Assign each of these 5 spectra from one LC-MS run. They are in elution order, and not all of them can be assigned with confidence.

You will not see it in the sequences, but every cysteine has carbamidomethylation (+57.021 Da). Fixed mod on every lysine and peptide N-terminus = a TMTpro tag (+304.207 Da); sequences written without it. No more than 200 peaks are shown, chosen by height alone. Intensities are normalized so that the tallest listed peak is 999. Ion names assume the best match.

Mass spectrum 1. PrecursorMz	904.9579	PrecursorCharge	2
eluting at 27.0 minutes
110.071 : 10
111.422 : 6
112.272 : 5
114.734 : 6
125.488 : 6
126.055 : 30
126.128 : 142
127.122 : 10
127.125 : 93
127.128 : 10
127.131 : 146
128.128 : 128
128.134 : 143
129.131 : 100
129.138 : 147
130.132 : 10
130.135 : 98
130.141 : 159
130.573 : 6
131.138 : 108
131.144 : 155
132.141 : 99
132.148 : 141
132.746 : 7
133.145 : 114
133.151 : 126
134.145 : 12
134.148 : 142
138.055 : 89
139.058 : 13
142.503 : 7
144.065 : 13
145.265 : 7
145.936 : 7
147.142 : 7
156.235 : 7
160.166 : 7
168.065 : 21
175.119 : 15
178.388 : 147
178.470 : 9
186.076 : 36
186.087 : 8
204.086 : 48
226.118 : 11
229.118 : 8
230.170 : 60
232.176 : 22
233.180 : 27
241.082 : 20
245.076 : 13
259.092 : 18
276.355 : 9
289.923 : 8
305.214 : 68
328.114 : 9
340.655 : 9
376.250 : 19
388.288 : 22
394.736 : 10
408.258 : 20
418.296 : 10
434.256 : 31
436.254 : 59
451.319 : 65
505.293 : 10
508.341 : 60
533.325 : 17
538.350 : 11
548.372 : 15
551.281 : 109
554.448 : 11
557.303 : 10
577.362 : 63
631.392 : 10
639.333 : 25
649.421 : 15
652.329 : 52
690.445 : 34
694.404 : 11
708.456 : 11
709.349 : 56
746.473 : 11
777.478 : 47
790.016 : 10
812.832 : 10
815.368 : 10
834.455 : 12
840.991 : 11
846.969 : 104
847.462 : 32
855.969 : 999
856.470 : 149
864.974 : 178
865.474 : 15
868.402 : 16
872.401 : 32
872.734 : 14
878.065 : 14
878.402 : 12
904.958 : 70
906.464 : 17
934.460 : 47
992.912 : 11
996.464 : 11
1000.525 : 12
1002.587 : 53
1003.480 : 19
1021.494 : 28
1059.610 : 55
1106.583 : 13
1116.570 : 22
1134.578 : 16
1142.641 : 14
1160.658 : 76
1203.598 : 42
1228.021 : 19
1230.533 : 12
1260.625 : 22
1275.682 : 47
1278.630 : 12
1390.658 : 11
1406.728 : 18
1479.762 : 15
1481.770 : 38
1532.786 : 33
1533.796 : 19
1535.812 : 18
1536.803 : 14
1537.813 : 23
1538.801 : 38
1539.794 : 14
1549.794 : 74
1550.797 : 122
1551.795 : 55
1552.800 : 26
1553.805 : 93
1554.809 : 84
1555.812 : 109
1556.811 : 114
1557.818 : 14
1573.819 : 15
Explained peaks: 855.969 [p-H3PO4 2+]; 130.141 [reporter]; 131.144 [reporter]; 856.470 [p-H3PO4 2+ isotope]; 129.138 [reporter]; 127.131 [reporter]; 128.134 [reporter]; 134.148 [reporter]; 126.128 [reporter]; 132.148 [reporter]; 128.128 [reporter]; 133.151 [reporter]; 133.145 [reporter]; 551.281 [b2]; 131.138 [reporter]; 129.131 [reporter]; 132.141 [reporter]; 130.135 [reporter]; 127.125 [reporter]; 1160.658 [y9-H3PO4]; 904.958 [p 2+]; 305.214 [tag ion]; 451.319 [y1]; 577.362 [y3-H3PO4]; 508.341 [y2]; 436.254 [b1]; 709.349 [b4]; 1059.610 [y8-H3PO4]; 1002.587 [y7-H3PO4]; 652.329 [b3]; 777.478 [y5-H3PO4]; 1275.682 [y10-H3PO4]; 934.460 [b6]; 1203.598 [b9-H3PO4]; 690.445 [y4-H3PO4]; 1021.494 [b7]; 1260.625 [b10-H3PO4]; 1116.570 [b8-H2O]; 408.258 [a1]; 906.464 [a6]; 1134.578 [b8]; 1106.583 [a8]; 134.145 [reporter]; 226.118 [int. PQ]; 127.128 [reporter]; 127.122 [reporter]; 130.132 [reporter]
Candidate: MDTGPQSLS[Phospho]GK
Probability correct: 98%
Modifications: phosphorylation on S9 | Molecular formula: C61[13C]14H128N15[15N]4O27PS | Bonds covered: 9 of 10 | From protein: General transcription factor IIF subunit 1 (Gtf2f1, Q3THK3)

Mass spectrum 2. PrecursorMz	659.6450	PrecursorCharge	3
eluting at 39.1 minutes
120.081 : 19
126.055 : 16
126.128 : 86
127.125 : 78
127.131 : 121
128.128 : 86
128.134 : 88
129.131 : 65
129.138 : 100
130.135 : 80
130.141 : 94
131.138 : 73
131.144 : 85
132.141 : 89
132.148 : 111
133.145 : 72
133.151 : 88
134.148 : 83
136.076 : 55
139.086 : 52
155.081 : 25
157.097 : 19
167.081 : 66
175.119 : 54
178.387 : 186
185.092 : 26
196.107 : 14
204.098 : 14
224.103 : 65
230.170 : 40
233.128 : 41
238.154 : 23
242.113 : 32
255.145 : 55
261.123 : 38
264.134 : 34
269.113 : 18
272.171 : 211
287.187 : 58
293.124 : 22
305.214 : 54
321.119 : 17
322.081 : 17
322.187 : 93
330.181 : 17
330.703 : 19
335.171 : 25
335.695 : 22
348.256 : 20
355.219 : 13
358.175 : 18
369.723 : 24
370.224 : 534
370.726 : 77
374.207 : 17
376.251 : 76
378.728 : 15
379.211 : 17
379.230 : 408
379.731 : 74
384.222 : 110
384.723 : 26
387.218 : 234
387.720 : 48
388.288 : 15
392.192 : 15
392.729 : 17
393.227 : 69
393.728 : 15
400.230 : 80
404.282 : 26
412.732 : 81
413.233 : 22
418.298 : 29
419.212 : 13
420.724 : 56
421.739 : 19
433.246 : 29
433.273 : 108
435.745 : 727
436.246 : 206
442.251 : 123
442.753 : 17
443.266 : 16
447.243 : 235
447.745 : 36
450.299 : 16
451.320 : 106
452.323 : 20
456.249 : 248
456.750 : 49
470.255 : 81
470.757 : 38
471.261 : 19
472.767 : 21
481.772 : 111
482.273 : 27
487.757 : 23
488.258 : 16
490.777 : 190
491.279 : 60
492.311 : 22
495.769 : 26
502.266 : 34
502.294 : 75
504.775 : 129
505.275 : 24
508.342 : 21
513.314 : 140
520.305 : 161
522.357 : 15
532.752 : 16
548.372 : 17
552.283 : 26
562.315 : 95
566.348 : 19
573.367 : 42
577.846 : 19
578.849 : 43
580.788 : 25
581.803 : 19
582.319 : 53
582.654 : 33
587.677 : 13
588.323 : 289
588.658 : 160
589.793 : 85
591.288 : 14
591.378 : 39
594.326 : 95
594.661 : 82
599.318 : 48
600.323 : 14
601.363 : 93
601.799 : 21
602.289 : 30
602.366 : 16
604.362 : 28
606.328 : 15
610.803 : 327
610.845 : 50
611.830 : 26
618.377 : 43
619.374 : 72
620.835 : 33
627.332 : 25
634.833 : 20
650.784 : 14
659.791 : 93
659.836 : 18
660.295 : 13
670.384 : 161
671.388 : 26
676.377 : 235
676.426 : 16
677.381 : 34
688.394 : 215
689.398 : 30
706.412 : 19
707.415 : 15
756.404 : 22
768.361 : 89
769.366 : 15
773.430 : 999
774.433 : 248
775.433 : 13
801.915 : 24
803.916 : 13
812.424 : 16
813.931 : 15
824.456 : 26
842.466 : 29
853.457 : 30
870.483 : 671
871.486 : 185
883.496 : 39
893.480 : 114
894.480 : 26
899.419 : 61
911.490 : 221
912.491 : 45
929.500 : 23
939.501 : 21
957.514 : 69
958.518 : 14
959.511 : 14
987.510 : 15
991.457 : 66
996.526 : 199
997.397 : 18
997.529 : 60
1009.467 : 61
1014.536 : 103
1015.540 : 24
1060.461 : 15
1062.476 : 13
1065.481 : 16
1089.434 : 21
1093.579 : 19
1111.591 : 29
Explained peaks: 773.430 [y6]; 435.745 [y7 2+]; 870.483 [y7]; 774.433 [y6 isotope]; 676.377 [y5]; 387.218 [y6 2+]; 688.394 [b5-H3PO4]; 272.171 [y2]; 436.246 [y7 2+ isotope]; 996.526 [y9-H3PO4]; 871.486 [y7 isotope]; 520.305 [b3]; 513.314 [y4]; 127.131 [reporter]; 132.148 [reporter]; 433.273 [b2]; 129.138 [reporter]; 130.141 [reporter]; 601.363 [b4-H2O]; 768.361 [b5-H2O]; 132.141 [reporter]; 128.134 [reporter]; 133.151 [reporter]; 128.128 [reporter]; 126.128 [reporter]; 131.144 [reporter]; 134.148 [reporter]; 470.255 [y8-H3PO4 2+]; 400.230 [y3]; 130.135 [reporter]; 127.125 [reporter]; 376.251 [b1]; 502.294 [b3-H2O]; 131.138 [reporter]; 619.374 [b4]; 133.145 [reporter]; 129.131 [reporter]; 1009.467 [b8-H3PO4]; 997.529 [y9-H3PO4 isotope]; 255.145 [y2-NH3]; 136.076 [imm. Y]; 175.119 [y1]; 305.214 [tag ion]; 387.720 [y6 2+ isotope]; 599.318 [int. PPYLQ]; 233.128 [int. PY-CO]; 591.378 [a4]; 261.123 [int. PY]; 470.757 [y8-H3PO4 2+ isotope]; 502.266 [int. PYLQ]; 677.381 [y5 isotope]; 853.457 [y7-NH3]; 689.398 [b5-H3PO4 isotope]; 842.466 [b7-H3PO4]; 155.081 [int. PG]; 492.311 [a3]; 756.404 [y6-NH3]; 1089.434 [b8-H2O]; 939.501 [y8-H3PO4]; 348.256 [a1]; 471.261 [int. PPYL]; 1093.579 [y10-H3PO4]; 358.175 [int. PPY]; 322.081 [int. S[Phospho]PG]; 330.181 [y5-NH3 2+]; 374.207 [int. PYL]; 602.366 [b4-H2O isotope]; 769.366 [b5-H2O isotope]; 600.323 [int. PPYLQ isotope]; 775.433 [y6 2nd isotope]
Candidate: AGSVS[Phospho]PGS[Phospho]PPYLQPR
Probability correct: 98%
Modifications: phosphorylation on S5 and phosphorylation on S8 | Molecular formula: C75[13C]7H132N20[15N]2O30P2 | Bonds covered: 11 of 14 | From protein: Tensin-2 (Tns2, Q8CGB6)

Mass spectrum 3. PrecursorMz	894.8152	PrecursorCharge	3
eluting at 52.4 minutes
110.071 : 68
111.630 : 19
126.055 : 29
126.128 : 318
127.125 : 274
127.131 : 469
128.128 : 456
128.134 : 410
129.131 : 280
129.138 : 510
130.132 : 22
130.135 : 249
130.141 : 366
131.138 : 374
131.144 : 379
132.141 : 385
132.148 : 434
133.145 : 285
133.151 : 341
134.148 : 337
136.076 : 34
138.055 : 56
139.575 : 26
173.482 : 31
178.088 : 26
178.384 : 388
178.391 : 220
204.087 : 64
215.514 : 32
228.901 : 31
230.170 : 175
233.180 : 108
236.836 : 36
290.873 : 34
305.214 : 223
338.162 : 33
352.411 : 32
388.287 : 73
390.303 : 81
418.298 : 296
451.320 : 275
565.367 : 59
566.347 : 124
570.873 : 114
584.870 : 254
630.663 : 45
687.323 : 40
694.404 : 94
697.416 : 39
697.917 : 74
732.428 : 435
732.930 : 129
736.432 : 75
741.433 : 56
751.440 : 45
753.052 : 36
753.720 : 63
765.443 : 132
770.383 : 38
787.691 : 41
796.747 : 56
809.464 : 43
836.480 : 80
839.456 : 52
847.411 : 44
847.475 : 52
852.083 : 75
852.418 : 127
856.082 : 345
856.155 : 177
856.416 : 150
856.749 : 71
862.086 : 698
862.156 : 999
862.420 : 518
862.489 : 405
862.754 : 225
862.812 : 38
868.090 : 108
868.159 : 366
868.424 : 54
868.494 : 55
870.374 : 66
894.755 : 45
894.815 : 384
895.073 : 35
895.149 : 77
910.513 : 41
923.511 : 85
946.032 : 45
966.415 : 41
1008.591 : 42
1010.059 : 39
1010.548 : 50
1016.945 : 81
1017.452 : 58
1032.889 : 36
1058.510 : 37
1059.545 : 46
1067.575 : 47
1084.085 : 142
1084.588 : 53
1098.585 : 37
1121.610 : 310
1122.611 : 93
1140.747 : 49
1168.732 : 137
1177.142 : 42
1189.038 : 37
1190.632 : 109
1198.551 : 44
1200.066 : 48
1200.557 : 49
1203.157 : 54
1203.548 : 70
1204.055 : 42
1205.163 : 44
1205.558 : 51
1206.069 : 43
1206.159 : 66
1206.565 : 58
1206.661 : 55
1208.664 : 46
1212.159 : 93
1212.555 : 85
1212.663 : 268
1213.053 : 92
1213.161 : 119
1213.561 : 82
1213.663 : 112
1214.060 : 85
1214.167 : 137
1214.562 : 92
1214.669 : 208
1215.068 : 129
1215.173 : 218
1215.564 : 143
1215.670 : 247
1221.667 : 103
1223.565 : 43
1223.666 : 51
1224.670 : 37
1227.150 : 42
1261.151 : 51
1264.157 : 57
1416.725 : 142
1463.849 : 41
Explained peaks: 862.156 [p-H3PO4 3+]; 129.138 [reporter]; 127.131 [reporter]; 128.128 [reporter]; 732.428 [b8-H3PO4 2+]; 132.148 [reporter]; 128.134 [reporter]; 862.489 [p-H3PO4 3+ isotope]; 132.141 [reporter]; 894.815 [p 3+]; 131.144 [reporter]; 131.138 [reporter]; 130.141 [reporter]; 133.151 [reporter]; 134.148 [reporter]; 126.128 [reporter]; 1121.610 [y8]; 418.298 [b1]; 133.145 [reporter]; 129.131 [reporter]; 451.320 [y1]; 127.125 [reporter]; 584.870 [b5 2+]; 130.135 [reporter]; 305.214 [tag ion]; 1416.725 [y11-H3PO4]; 1084.085 [y15-H3PO4 2+]; 1168.732 [b5]; 765.443 [y4]; 732.930 [b8-H3PO4 2+ isotope]; 566.347 [y2]; 1190.632 [y9-H3PO4]; 694.404 [y3]; 1122.611 [y8 isotope]; 923.511 [y6]; 390.303 [a1]; 836.480 [y5]; 895.149 [p 3+ isotope]; 736.432 [b4]; 697.917 [b7 2+]; 565.367 [b2]; 1084.588 [y15-H3PO4 2+ isotope]; 1010.548 [y14-H3PO4 2+]; 1140.747 [a5]; 1067.575 [b15-H3PO4 2+]; 1059.545 [y14 2+]; 946.032 [b13-H3PO4 2+]; 751.440 [int. FGNK]; 910.513 [b12-H3PO4 2+]; 1463.849 [b8-H3PO4]; 1010.059 [b14-H3PO4 2+]; 862.812 [p-H3PO4 3+ 2nd isotope]; 130.132 [reporter]
Candidate: IFGNKPES[Phospho]PTSAAQDK
Probability correct: 99%
Modifications: phosphorylation on S8 | Molecular formula: C97[13C]21H192N23[15N]6O38P | Bonds covered: 12 of 15 | From protein: Nephrocystin-4 (Nphp4, P59240)

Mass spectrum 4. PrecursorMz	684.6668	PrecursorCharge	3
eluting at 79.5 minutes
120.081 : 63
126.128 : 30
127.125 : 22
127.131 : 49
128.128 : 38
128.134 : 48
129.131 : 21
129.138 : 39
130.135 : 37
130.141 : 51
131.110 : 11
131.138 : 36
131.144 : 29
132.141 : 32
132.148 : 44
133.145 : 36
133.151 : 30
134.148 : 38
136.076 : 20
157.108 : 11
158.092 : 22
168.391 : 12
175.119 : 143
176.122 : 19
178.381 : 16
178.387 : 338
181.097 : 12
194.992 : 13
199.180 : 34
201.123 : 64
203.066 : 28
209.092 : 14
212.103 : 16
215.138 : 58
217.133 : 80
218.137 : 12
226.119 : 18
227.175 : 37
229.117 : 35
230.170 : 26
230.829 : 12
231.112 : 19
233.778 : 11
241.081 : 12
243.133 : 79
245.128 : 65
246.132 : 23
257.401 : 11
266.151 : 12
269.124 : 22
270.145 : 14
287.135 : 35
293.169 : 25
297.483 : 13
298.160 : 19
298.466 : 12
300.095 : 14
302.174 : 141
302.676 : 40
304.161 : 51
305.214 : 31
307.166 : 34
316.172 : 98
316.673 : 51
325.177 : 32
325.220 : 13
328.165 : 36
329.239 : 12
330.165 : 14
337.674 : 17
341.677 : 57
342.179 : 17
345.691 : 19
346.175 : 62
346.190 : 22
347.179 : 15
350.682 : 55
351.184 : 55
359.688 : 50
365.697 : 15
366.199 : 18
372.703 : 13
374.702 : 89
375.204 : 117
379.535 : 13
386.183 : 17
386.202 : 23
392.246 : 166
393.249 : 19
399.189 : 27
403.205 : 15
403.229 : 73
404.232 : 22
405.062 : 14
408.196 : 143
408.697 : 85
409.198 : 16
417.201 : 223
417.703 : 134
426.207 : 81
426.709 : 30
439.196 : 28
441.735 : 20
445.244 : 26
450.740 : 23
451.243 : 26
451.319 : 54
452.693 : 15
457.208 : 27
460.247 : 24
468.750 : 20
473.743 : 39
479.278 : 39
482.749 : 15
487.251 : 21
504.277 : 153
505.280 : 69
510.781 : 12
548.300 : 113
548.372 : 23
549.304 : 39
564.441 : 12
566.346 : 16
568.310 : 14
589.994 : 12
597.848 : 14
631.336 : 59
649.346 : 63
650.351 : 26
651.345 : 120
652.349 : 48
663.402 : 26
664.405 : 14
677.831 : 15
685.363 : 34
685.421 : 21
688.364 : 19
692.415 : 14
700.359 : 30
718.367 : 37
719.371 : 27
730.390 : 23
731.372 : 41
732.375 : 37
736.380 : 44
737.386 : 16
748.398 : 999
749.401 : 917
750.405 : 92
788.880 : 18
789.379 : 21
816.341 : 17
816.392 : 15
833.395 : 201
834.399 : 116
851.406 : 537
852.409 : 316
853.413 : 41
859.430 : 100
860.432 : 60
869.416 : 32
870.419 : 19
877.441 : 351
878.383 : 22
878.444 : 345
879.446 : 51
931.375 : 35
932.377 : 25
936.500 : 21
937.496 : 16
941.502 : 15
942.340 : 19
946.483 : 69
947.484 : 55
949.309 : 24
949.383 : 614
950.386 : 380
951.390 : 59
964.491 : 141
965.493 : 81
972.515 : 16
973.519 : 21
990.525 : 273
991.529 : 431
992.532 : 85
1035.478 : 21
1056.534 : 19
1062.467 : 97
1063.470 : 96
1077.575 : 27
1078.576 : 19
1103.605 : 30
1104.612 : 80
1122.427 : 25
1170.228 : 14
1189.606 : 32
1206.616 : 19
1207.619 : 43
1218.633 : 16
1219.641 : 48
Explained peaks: 748.398 [y6]; 749.401 [y6 isotope]; 949.383 [b6]; 851.406 [b6-H3PO4]; 950.386 [b6 isotope]; 877.441 [y7]; 878.444 [y7 isotope]; 852.409 [b6-H3PO4 isotope]; 990.525 [y8]; 417.201 [int. TSDI]; 392.246 [b1]; 504.277 [y4]; 175.119 [y1]; 964.491 [b7-H3PO4]; 651.345 [y5]; 548.300 [b3-H3PO4]; 859.430 [y7-H2O]; 1062.467 [b7]; 1063.470 [b7 isotope]; 750.405 [y6 2nd isotope]; 374.702 [y6 2+]; 965.493 [b7-H3PO4 isotope]; 217.133 [int. PF-CO]; 243.133 [int. LE]; 403.229 [y3]; 505.280 [y4 isotope]; 245.128 [int. PF]; 201.123 [int. TV]; 120.081 [imm. F]; 649.346 [b4-H3PO4]; 346.175 [int. PFT]; 860.432 [y7-H2O isotope]; 951.390 [b6 2nd isotope]; 215.138 [int. LE-CO]; 304.161 [y2]; 130.141 [reporter]; 879.446 [y7 2nd isotope]; 127.131 [reporter]; 652.349 [y5 isotope]; 128.134 [reporter]; 132.148 [reporter]; 736.380 [b5-H3PO4]; 853.413 [b6-H3PO4 2nd isotope]; 731.372 [y6-NH3]; 129.138 [reporter]; 549.304 [b3-H3PO4 isotope]; 479.278 [b2]; 134.148 [reporter]; 128.128 [reporter]; 227.175 [int. IL]; 732.375 [y6-NH3 isotope]; 130.135 [reporter]; 131.138 [reporter]; 133.145 [reporter]; 328.165 [int. PFT-H2O]; 931.375 [b6-H2O]; 229.117 [int. DI]; 287.135 [y2-NH3]; 199.180 [int. IL-CO]; 132.141 [reporter]; 305.214 [tag ion]; 133.151 [reporter]; 1103.605 [y9]; 126.128 [reporter]; 131.144 [reporter]; 203.066 [int. SD]; 1077.575 [b8-H3PO4]; 445.244 [int. PFTV]; 650.351 [b4-H3PO4 isotope]; 932.377 [b6-H2O isotope]; 730.390 [y6-H2O]; 386.202 [y3-NH3]; 246.132 [int. PF isotope]; 127.125 [reporter]; 158.092 [y1-NH3]; 404.232 [y3 isotope]; 487.251 [y4-NH3]; 129.131 [reporter]; 1078.576 [b8-H3PO4 isotope]; 176.122 [y1 isotope]; 393.249 [b1 isotope]; 1206.616 [b9-H3PO4]; 816.341 [b5-H2O]; 1218.633 [y10]; 972.515 [y8-H2O]; 737.386 [b5-H3PO4 isotope]; 365.697 [y6-H2O 2+]; 347.179 [int. PFT isotope]; 330.165 [int. TVE]; 218.137 [int. PF-CO isotope]; 157.108 [y1-H2O]
Candidate: SSS[Phospho]TSDILEPFTVER
Probability correct: 75%
Other candidates: SSST[Phospho]SDILEPFTVER (prob. 15%)
Same sequence; the site is what is uncertain.
From protein: Ral GTPase-activating protein subunit alpha-1 (Ralgapa1, Q6GYP7)

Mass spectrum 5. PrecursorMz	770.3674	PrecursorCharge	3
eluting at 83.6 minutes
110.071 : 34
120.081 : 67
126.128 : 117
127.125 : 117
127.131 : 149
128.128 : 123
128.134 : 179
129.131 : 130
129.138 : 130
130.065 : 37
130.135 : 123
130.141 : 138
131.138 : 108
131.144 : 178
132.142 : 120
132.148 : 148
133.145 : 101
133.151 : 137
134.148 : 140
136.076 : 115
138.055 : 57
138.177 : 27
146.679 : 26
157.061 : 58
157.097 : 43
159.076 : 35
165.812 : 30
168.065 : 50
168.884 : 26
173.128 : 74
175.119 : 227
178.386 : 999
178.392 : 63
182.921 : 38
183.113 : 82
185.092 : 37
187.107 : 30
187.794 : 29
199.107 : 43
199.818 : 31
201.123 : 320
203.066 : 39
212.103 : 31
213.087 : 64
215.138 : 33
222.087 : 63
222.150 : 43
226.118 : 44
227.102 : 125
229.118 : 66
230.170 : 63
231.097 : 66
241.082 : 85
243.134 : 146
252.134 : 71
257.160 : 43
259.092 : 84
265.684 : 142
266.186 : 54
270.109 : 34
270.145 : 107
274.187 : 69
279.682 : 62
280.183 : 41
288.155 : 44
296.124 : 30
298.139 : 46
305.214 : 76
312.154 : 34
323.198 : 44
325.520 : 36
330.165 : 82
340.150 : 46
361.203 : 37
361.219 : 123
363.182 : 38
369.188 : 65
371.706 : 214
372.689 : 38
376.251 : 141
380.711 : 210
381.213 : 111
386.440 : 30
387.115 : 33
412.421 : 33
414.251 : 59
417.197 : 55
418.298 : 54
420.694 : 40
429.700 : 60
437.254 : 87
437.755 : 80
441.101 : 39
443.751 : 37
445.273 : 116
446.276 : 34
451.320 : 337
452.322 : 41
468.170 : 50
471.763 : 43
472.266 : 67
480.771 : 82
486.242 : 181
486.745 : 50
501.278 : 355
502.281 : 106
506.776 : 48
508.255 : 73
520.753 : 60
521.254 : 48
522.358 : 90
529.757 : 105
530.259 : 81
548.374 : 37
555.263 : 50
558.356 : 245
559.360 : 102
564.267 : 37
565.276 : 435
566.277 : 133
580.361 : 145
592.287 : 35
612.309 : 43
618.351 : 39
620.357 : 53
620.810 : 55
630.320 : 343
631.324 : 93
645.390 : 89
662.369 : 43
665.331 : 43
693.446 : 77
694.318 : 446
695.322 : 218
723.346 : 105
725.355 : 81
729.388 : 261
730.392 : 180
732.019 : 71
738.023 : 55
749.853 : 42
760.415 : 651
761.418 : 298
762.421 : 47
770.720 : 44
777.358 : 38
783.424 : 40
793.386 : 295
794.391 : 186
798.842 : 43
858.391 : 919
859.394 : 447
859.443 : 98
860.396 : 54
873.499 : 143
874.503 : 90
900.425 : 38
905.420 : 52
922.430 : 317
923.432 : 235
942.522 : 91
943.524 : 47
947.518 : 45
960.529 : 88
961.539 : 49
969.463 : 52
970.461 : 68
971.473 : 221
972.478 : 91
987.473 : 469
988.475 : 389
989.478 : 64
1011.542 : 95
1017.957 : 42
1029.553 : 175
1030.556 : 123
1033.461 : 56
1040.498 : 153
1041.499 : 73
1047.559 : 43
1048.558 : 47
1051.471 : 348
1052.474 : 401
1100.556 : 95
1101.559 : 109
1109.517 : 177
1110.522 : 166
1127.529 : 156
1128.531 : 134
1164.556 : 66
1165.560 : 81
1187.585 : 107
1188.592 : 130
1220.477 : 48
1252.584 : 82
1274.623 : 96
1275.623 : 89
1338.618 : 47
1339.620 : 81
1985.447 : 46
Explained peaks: 858.391 [b5]; 760.415 [b5-H3PO4]; 987.473 [y9-CH4SO]; 859.394 [b5 isotope]; 694.318 [y6]; 565.276 [y5]; 1052.474 [y9 isotope]; 988.475 [y9-CH4SO isotope]; 501.278 [y5-CH4SO]; 1051.471 [y9]; 630.320 [y6-CH4SO]; 922.430 [y8]; 761.418 [b5-H3PO4 isotope]; 793.386 [y7]; 729.388 [y7-CH4SO]; 558.356 [b3-H3PO4]; 923.432 [y8 isotope]; 175.119 [y1]; 971.473 [b6]; 695.322 [y6 isotope]; 794.391 [y7 isotope]; 730.392 [y7-CH4SO isotope]; 128.134 [reporter]; 131.144 [reporter]; 1127.529 [b8-H2O]; 1040.498 [b7-H2O]; 127.131 [reporter]; 132.148 [reporter]; 873.499 [b6-H3PO4]; 376.251 [b1]; 134.148 [reporter]; 130.141 [reporter]; 133.151 [reporter]; 1128.531 [b8-H2O isotope]; 566.277 [y5 isotope]; 1188.592 [y11-CH4SO isotope]; 129.131 [reporter]; 129.138 [reporter]; 361.219 [y3]; 128.128 [reporter]; 130.135 [reporter]; 132.142 [reporter]; 127.125 [reporter]; 126.128 [reporter]; 445.273 [b2-H3PO4]; 1101.559 [y10-CH4SO isotope]; 131.138 [reporter]; 1187.585 [y11-CH4SO]; 270.145 [int. LSS-H2O]; 502.281 [y5-CH4SO isotope]; 559.360 [b3-H3PO4 isotope]; 133.145 [reporter]; 1274.623 [y12-CH4SO]; 1100.556 [y10-CH4SO]; 631.324 [y6-CH4SO isotope]; 972.478 [b6 isotope]; 874.503 [b6-H3PO4 isotope]; 645.390 [b4-H3PO4]; 1275.623 [y12-CH4SO isotope]; 960.529 [b7-H3PO4]; 330.165 [int. SLE]; 725.355 [b4-H2O]; 1165.560 [y10 isotope]; 305.214 [tag ion]; 508.255 [y4]; 1041.499 [b7-H2O isotope]; 274.187 [y2]; 1164.556 [y10]; 989.478 [y9-CH4SO 2nd isotope]; 1033.461 [y9-H2O]; 417.197 [int. SSLE]; 860.396 [b5 2nd isotope]; 961.539 [b7-H3PO4 isotope]; 1338.618 [y12]; 762.421 [b5-H3PO4 2nd isotope]; 1048.558 [b8-H3PO4 isotope]; 288.155 [int. LSS]; 257.160 [y2-NH3]; 1047.559 [b8-H3PO4]; 446.276 [b2-H3PO4 isotope]; 312.154 [int. SLE-H2O]
Candidate: AS[Phospho]LSDLSSLEEVEGM[Oxidation]SVR
Probability correct: 98%
Modifications: phosphorylation on S2 and oxidation on M15 | Molecular formula: C86[13C]7H159N22[15N]2O39PS | Bonds covered: 13 of 17 | From protein: E3 ubiquitin-protein ligase RNF34 (Rnf34, Q99KR6)

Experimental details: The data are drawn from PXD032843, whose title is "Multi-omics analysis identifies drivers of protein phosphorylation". The analysed material came from Mus musculus. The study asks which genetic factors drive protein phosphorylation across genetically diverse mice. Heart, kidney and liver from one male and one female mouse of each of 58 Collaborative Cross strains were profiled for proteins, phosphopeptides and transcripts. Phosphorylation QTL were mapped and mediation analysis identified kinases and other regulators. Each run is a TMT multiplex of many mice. Enzyme used for proteolysis: trypsin. The data were collected using HCD fragmentation.